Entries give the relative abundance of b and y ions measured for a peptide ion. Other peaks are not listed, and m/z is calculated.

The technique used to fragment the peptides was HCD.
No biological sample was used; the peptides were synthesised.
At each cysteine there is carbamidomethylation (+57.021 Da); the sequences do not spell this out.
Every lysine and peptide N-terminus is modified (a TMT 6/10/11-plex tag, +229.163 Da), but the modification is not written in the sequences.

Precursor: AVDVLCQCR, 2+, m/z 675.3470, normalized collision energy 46
175.12 | 24.0 (y1+);
301.21 | 26.0 (b1+);
335.15 | 6.0 (y2+);
400.28 | 12.0 (b2+);
463.21 | 4.0 (y3+);
515.30 | 100.0 (b3+);
614.37 | 32.0 (b4+);
623.24 | 3.0 (y4+);
727.46 | 8.0 (b5+);
736.32 | 3.0 (y5+);
835.39 | 13.0 (y6+);
887.49 | 1.0 (b6+);
950.42 | 2.0 (y7+)

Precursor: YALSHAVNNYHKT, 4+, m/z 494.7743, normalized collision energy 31
307.69 | 23.7 (y3++);
389.23 | 10.5 (y4++);
393.23 | 10.5 (b1+);
401.23 | 55.3 (b5++);
436.75 | 42.1 (b6++);
438.24 | 50.0 (y9+++);
446.25 | 10.5 (y5++);
464.27 | 42.1 (b2+);
477.32 | 92.1 (y2+);
486.28 | 23.7 (b7++);
500.59 | 15.8 (b11+++);
503.27 | 21.1 (y6++);
543.30 | 36.8 (b8++);
552.80 | 47.4 (y7++);
577.35 | 52.6 (b3+);
588.32 | 100.0 (y8++);
600.32 | 81.6 (b9++);
614.38 | 55.3 (y3+);
656.85 | 23.7 (y9++);
664.39 | 94.7 (b4+);
681.85 | 44.7 (b10++);
700.37 | 7.9 (y10++);
777.45 | 5.3 (y4+);
872.48 | 5.3 (b6+);
1005.53 | 5.3 (y6+)

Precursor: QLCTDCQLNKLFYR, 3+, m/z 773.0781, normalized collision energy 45
120.08 | 36.0 (imm(F));
175.12 | 65.0 (y1+);
338.18 | 12.0 (y2+);
358.23 | 100.0 (b1+);
471.31 | 51.0 (b2+);
485.25 | 12.0 (y3+);
535.32 | 4.0 (y6++);
598.33 | 11.0 (y4+);
631.34 | 31.0 (b3+);
732.39 | 8.0 (b4+);
735.91 | 7.0 (y9++);
847.42 | 52.0 (b5+);
860.45 | 3.0 (b10++);
955.59 | 7.0 (y5+);
1007.45 | 10.0 (b6+);
1069.64 | 8.0 (y6+);
1135.51 | 11.0 (b7+);
1182.72 | 6.0 (y7+);
1362.63 | 6.0 (b9+);
1585.84 | 4.0 (y10+)

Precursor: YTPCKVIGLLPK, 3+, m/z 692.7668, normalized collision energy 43
237.17 | 1.0 (y2++);
376.28 | 19.0 (y1+);
393.23 | 28.0 (b1+);
473.33 | 100.0 (y2+);
494.28 | 21.0 (b2+);
554.81 | 23.0 (b5++);
586.41 | 11.0 (y3+);
604.35 | 20.0 (b6++);
660.89 | 10.0 (b7++);
689.40 | 22.0 (b8++);
699.50 | 2.0 (y4+);
745.94 | 11.0 (b9++);
751.36 | 3.0 (b4+);
756.52 | 13.0 (y5+);
792.01 | 8.0 (y10++);
802.49 | 3.0 (b10++);
842.53 | 2.0 (y11++);
869.60 | 5.0 (y6+);
968.67 | 1.0 (y7+);
1108.62 | 2.0 (b5+);
1207.69 | 1.0 (b6+);
1377.80 | 1.0 (b8+)

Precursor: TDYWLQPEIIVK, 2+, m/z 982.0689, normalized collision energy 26
331.22 | 6.0 (b1+);
376.28 | 36.0 (y1+);
446.24 | 41.0 (b2+);
475.34 | 19.0 (y2+);
588.43 | 16.0 (y3+);
609.31 | 16.0 (b3+);
701.51 | 7.0 (y4+);
795.39 | 29.0 (b4+);
908.47 | 38.0 (b5+);
927.61 | 100.0 (y6+);
1036.53 | 95.0 (b6+);
1055.67 | 28.0 (y7+);
1168.75 | 20.0 (y8+);
1262.63 | 7.0 (b8+);
1354.83 | 14.0 (y9+);
1375.71 | 11.0 (b9+);
1488.79 | 10.0 (b10+);
1517.89 | 18.0 (y10+);
1587.86 | 16.0 (b11+);
1632.92 | 4.0 (y11+)

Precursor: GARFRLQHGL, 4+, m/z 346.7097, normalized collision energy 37
120.08 | 33.0 (imm(F));
132.10 | 100.0 (y1+);
189.12 | 25.0 (y2+);
257.67 | 48.0 (b3++);
273.17 | 53.0 (b5+++);
287.19 | 43.0 (b1+);
310.87 | 15.0 (b6+++);
326.18 | 6.0 (y3+);
331.20 | 7.0 (b4++);
353.55 | 65.0 (b7+++);
358.23 | 29.0 (b2+);
399.24 | 9.0 (b8+++);
409.25 | 30.0 (b5++);
465.80 | 73.0 (b6++);
529.82 | 51.0 (b7++);
661.40 | 10.0 (b4+)

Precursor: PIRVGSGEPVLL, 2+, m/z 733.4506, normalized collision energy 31
245.19 | 22.9 (y2+);
441.31 | 11.4 (y4+);
513.30 | 37.1 (b8++);
513.80 | 22.9 (y10++);
561.83 | 42.8 (b9++);
611.36 | 100.0 (b10++);
667.90 | 77.1 (b11++);
1025.59 | 14.3 (b8+);
1026.59 | 8.6 (y10+);
1221.72 | 11.4 (b10+)

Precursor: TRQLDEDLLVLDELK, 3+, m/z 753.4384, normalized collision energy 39
244.16 | 1.0 (b2++);
376.28 | 26.0 (y1+);
422.25 | 19.0 (b5++);
486.77 | 4.0 (b6++);
489.36 | 16.0 (y2+);
544.28 | 100.0 (b7++);
600.82 | 44.0 (b8++);
618.40 | 18.0 (y3+);
657.37 | 34.0 (b9++);
706.90 | 8.0 (b10++);
733.43 | 22.0 (y4+);
820.96 | 4.0 (b12++);
843.49 | 3.0 (b5+);
846.51 | 16.0 (y5+);
945.58 | 6.0 (y6+);
1058.67 | 1.0 (y7+);
1087.56 | 8.0 (b7+);
1200.64 | 4.0 (b8+);
1313.73 | 3.0 (b9+)

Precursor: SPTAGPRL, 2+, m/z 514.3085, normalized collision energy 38
132.10 | 6.0 (y1+);
288.20 | 3.0 (y2+);
317.20 | 100.0 (b1+);
356.21 | 5.0 (y7++);
385.26 | 6.0 (y3+);
442.28 | 9.0 (y4+);
448.76 | 53.0 (b7++);
513.31 | 10.0 (y5+);
515.30 | 29.0 (b3+);
586.34 | 37.0 (b4+);
614.36 | 5.0 (y6+);
643.36 | 54.0 (b5+);
711.41 | 46.0 (y7+)

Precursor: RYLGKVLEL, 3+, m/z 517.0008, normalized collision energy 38
132.10 | 16.0 (y1+);
193.64 | 13.0 (b1++);
261.14 | 6.0 (y2+);
275.17 | 4.0 (b2++);
331.71 | 3.0 (b3++);
360.22 | 3.0 (b4++);
374.23 | 2.0 (y3+);
386.27 | 5.0 (b1+);
473.30 | 100.0 (y4+);
538.85 | 15.0 (b5++);
549.33 | 1.0 (b2+);
582.37 | 1.0 (y8++);
588.39 | 22.0 (b6++);
644.93 | 16.0 (b7++);
709.45 | 9.0 (b8++);
719.44 | 4.0 (b4+);
887.58 | 3.0 (y6+);
1000.66 | 2.0 (y7+);
1163.72 | 2.0 (y8+)

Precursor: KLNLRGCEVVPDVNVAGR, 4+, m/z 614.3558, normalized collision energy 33
175.12 | 11.0 (y1+);
232.14 | 3.0 (y2+);
258.65 | 1.0 (y5++);
294.22 | 3.0 (b1++);
303.18 | 19.0 (y3+);
350.76 | 1.0 (b2++);
361.92 | 3.0 (b5+++);
380.93 | 2.0 (b6+++);
402.25 | 13.0 (y4+);
407.78 | 1.0 (b3++);
414.22 | 52.0 (y8++);
434.27 | 2.0 (b7+++);
463.76 | 3.0 (y9++);
477.28 | 65.0 (b8+++);
510.31 | 85.0 (b9+++);
516.29 | 31.0 (y5+);
542.37 | 2.0 (b5++);
543.33 | 100.0 (b10+++);
570.88 | 1.0 (b6++);
575.68 | 3.0 (b11+++);
614.02 | 40.0 (b12+++);
615.36 | 92.0 (y6+);
647.04 | 5.0 (b13+++);
685.06 | 8.0 (b14+++);
715.42 | 45.0 (b8++);
718.08 | 1.0 (b15+++);
730.38 | 19.0 (y7+);
764.96 | 67.0 (b9++);
814.49 | 46.0 (b10++);
827.44 | 82.0 (y8+);
920.53 | 11.0 (b12++);
926.51 | 4.0 (y9+);
934.49 | 1.0 (y17++);
970.06 | 2.0 (b13++);
1025.57 | 2.0 (y10+);
1027.09 | 3.0 (b14++)

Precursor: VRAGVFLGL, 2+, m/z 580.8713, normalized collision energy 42
132.10 | 41.1 (y1+);
189.12 | 53.7 (y2+);
302.21 | 6.3 (y3+);
307.20 | 23.2 (b4++);
329.24 | 12.6 (b1+);
356.74 | 35.8 (b5++);
430.27 | 100.0 (b6++);
485.34 | 8.4 (b2+);
486.81 | 31.6 (b7++);
515.32 | 25.3 (b8++);
556.38 | 2.1 (b3+);
613.40 | 11.6 (b4+);
712.47 | 43.2 (b5+);
859.54 | 48.4 (b6+);
972.62 | 5.3 (b7+);
1029.64 | 5.3 (b8+)